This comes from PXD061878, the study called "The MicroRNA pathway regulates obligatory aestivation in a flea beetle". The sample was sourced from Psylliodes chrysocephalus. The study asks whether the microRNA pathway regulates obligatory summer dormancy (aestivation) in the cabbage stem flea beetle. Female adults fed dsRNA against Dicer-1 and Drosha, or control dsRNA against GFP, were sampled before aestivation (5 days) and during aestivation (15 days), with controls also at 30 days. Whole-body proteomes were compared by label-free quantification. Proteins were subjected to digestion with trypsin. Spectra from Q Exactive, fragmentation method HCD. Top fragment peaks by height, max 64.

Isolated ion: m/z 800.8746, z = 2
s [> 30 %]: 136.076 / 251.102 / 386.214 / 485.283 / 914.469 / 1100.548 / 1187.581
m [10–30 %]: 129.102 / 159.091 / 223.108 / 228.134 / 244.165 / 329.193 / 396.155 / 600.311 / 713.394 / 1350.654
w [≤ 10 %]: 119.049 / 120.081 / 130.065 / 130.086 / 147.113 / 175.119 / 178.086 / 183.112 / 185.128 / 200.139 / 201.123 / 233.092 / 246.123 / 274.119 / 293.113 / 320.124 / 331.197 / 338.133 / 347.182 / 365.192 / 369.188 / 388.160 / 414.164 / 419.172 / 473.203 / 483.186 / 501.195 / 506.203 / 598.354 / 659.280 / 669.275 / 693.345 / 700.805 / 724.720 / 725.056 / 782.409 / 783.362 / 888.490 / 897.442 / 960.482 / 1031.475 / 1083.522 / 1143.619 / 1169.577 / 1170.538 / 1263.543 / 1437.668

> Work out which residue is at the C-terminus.
R (arginine).

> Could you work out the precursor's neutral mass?
Neutral mass = 2 × (m/z − 1.00728) = 1599.735 Da.

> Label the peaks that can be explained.
* 175.12 = y1
* 329.19 = y3
* 386.21 = y4
* 485.28 = y5
* 600.31 = y6
* 713.39 = y7
* 914.47 = y9
* 1100.55 = y10
* 1187.58 = y11
* 1350.65 = y12
* 1437.67 = y13
* 251.10 = b2
* 414.16 = b3
* 501.20 = b4
* 369.19 = y4-NH3
* 782.41 = y8-H2O
* 897.44 = y9-NH3
* 1083.52 = y10-NH3
* 1169.58 = y11-H2O
* 233.09 = b2-H2O
* 396.16 = b3-H2O
* 483.19 = b4-H2O
* 223.11 = a2
* 473.20 = a4
* 183.11 = int. SL-H2O
* 201.12 = int. SL
* 246.12 = int. SW-CO
* 274.12 = int. SW
* 320.12 = int. SYS-H2O
* 338.13 = int. SYS
* 388.16 = int. SWN
* 136.08 = Imm-Y
* 159.09 = Imm-W

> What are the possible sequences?
YSYSWNSLDVGPGR
Confidence in the match: 99%
Other possibilities: n/a

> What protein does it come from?
Putative alpha-L-fucosidase (PSYICH_LOCUS1157, A0A9P0CKU7), residues 132 to 145.

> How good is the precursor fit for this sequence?
The theoretical value, m/z 800.8732, yields a relative error of +1.8 ppm.

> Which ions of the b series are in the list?
b2, b3 and b4.

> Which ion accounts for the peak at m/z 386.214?
At m/z 386.214: y4, corresponding to the last 4 residues (GPGR), charge 1+.